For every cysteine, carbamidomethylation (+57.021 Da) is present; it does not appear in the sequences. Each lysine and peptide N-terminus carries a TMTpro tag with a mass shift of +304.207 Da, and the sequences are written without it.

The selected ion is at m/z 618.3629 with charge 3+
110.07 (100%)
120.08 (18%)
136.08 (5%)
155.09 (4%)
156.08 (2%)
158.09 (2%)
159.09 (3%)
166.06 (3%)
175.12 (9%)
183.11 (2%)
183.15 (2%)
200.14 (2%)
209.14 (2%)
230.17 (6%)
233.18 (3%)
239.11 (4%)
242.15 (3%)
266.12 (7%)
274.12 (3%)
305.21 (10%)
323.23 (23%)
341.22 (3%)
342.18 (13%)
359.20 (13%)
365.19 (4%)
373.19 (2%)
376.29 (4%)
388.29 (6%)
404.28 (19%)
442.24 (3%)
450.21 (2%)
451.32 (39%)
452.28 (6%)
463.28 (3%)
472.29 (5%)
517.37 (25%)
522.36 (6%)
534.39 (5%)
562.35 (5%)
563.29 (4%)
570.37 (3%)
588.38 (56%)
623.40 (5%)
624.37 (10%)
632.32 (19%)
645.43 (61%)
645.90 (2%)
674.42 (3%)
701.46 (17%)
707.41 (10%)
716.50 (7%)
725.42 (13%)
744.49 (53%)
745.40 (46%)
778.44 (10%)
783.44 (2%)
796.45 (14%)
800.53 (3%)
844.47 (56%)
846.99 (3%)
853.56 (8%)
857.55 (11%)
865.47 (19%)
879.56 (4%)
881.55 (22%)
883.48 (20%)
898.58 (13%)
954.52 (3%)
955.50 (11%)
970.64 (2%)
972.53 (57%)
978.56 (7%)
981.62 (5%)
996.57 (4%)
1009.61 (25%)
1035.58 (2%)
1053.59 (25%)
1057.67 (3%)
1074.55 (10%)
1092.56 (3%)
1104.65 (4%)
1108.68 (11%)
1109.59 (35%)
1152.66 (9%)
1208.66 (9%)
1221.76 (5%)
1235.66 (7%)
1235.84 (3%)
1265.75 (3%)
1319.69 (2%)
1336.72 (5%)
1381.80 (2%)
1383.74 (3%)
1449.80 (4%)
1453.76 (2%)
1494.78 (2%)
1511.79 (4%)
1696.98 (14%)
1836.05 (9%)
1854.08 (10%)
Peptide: VLQVHQVLCIPSR, 99%
PTMs: only the fixed ones; Molecular formula: C76[13C]7H142N22[15N]2O21S; Cleavages seen: 11 of 12; From protein: Ubiquitin-associated domain-containing protein 2 (Ubac2, F7FKE7); Location: 209-221; Organism: Rattus norvegicus
Peak identities: imm(H) (110.07) | y1-NH3 (158.09) | y1 (175.12) | internal-LQ (242.15) | internal-HQ (266.12) | internal-LC (274.12) | whole tag (305.21) | internal-LQV (341.22) | y3-NH3 (342.18) | y3 (359.20) | internal-QVH (365.19) | internal-VLC (373.19) | a1 (376.29) | b1 (404.28) | y4 (472.29) | b2 (517.37) | y5 (632.32) | b3 (645.43) | a4 (716.50) | b4 (744.49) | y6 (745.40) | y7 (844.47) | a5 (853.56) | b5 (881.55) | y8-H2O (954.52) | y8-NH3 (955.50) | y8 (972.53) | a6 (981.62) | b6 (1009.61) | y9-NH3 (1092.56) | b7 (1108.68) | y9 (1109.59) | y10 (1208.66) | b8 (1221.76) | y11-NH3 (1319.69) | y11 (1336.72) | b9 (1381.80) | y12 (1449.80)
Probably co-isolated: FTATASLGVIHK/3 at m/z 618.38, with y1 (451.32) | y2 (588.38) | b3 (624.37) | y3 (701.46) | b4 (725.42) | b5 (796.45) | y4 (800.53) | y5 (857.55) | b6 (883.48) | y6 (970.64) | b7 (996.57) | b8 (1053.59) | y7 (1057.67) | b9 (1152.66) | b10 (1265.75)

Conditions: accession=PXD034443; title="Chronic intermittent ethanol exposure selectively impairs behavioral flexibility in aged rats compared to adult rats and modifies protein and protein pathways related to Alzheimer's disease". Sampled organism(s): Rattus norvegicus. Recorded for this sample: material: hippocampus; time: young adult (8 weeks old at start); tmt mix: ethanol gavage and water gavage rats; fraction: 19. The protein sample was treated with trypsin for digestion. For these measurements the instrument was Q Exactive HF.